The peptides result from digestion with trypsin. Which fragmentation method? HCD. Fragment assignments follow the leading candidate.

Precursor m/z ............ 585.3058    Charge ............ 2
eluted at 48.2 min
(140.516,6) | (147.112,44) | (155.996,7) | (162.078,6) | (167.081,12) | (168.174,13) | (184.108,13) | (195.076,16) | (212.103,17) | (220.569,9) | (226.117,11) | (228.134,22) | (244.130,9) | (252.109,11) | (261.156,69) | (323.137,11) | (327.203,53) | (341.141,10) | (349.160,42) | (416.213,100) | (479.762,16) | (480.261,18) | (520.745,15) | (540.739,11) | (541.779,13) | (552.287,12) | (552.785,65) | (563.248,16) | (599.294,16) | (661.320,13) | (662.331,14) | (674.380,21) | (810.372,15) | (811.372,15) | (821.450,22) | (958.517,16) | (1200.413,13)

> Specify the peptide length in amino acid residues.
10 amino acid residues.

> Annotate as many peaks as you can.
147.112 is y1; 184.108 is a2; 195.076 is b2-17; 212.103 is b2; 244.130 is y2-17; 261.156 is y2; 349.160 is b3; 479.762 is y8^2+; 480.261 is y8^2+ isotope; 674.380 is y6; 821.450 is y7; 958.517 is y8

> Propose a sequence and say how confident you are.
PNHFTVNVNK, 0.99

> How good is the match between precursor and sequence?
The theoretical m/z is 585.3067, which gives an error of -1.6 ppm.

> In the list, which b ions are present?
b2 and b3.